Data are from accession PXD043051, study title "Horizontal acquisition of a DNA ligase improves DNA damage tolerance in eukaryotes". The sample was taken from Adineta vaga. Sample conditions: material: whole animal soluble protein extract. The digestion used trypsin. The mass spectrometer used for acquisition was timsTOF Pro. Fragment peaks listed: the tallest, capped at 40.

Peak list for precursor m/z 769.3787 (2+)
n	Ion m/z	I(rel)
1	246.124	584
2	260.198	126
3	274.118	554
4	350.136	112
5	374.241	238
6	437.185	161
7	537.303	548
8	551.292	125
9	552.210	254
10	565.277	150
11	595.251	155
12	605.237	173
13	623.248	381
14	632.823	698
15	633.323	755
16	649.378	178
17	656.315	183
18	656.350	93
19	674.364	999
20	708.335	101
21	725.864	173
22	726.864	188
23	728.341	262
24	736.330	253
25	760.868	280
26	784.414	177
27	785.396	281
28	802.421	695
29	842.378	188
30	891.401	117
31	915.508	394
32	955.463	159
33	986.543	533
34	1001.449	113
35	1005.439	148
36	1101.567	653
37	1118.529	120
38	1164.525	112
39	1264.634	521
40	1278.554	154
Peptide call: SWYDALQHYNIK
Match probability: 0.99
Elemental formula: C72H100N18O20; Calculated mass: 1536.7361 Da; Backbone bonds with an ion: 10 of 11; Order not fixed by the main ion series: I11-K12
Marked peaks: 260.20 y2+ | 374.24 y3+ | 537.30 y4+ | 674.36 y5+ | 802.42 y6+ | 915.51 y7+ | 986.54 y8+ | 1101.57 y9+ | 551.29 y9++ | 1264.63 y10+ | 632.82 y10++ | 725.86 y11++ | 274.12 b2+ | 437.19 b3+ | 552.21 b4+ | 623.25 b5+ | 736.33 b6+ | 1001.45 b8+ | 1164.53 b9+ | 1278.55 b10+ | 785.40 y6-NH3+ | 605.24 b5-H2O+ | 246.12 a2+ | 595.25 a5+ | 708.34 a6+ | 760.87 precursor-NH3++ | 350.14 YDA internal | 633.32 y10++ iso1